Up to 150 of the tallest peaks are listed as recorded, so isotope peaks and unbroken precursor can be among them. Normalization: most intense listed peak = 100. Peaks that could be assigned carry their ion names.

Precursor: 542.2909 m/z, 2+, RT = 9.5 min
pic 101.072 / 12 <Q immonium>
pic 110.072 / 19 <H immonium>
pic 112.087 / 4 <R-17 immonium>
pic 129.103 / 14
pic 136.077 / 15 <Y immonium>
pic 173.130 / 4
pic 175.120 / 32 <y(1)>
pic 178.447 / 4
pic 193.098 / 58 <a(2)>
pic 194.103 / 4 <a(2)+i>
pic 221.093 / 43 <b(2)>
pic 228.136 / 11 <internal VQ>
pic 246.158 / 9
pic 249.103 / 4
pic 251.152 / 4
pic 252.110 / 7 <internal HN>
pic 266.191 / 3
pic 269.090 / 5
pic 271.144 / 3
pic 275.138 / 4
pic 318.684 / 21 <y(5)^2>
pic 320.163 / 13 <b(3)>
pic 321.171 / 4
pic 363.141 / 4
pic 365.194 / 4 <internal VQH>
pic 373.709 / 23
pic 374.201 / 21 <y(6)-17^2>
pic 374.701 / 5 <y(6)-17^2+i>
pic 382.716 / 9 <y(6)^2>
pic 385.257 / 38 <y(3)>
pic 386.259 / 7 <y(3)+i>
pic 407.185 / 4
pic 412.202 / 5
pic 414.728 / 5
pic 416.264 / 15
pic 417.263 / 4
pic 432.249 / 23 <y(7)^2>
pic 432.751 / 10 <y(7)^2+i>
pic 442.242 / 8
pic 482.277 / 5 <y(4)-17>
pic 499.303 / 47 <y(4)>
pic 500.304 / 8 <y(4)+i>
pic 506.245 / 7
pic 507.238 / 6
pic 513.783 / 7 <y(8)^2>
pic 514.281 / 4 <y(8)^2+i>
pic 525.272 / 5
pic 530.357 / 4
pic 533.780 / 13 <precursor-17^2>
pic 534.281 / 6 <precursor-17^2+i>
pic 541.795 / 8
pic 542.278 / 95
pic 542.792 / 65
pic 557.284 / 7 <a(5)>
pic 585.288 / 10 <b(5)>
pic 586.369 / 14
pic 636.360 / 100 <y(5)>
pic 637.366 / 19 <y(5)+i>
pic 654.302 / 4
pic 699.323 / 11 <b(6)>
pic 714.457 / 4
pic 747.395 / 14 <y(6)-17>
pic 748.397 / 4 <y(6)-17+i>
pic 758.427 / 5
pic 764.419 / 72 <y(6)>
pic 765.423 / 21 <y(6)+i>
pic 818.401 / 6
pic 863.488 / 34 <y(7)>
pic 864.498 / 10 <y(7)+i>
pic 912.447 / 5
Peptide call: GYVQHNPLR (confidence 99%)
Precursor error: +4.7 ppm | Bonds covered: 7 of 8 | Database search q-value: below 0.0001 | From protein: Diaminopimelate epimerase (dapF, A0A8S0XCU0) | Position in protein: 82-90 | Protein's organism: Acididesulfobacillus acetoxydans | Neutral mass: 1082.567 Da | Stretches of unproven order: P7-L8

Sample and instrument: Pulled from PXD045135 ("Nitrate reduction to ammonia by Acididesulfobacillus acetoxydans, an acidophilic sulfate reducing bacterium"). In terms of species, the sample is from Acididesulfobacillus acetoxydans. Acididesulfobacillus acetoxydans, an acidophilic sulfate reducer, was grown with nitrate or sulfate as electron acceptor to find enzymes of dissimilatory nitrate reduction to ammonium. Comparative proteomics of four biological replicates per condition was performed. Experimental condition: strain: DSM 29876; material: cells; medium: anoxic basal medium with glycerol and yeast extract; time: mid-exponential phase; treatment: nitrate as electron acceptor (20 mM nitrate). Digestion enzyme: trypsin. Spectra were acquired by HCD fragmentation; the instrument was Orbitrap Exploris 480.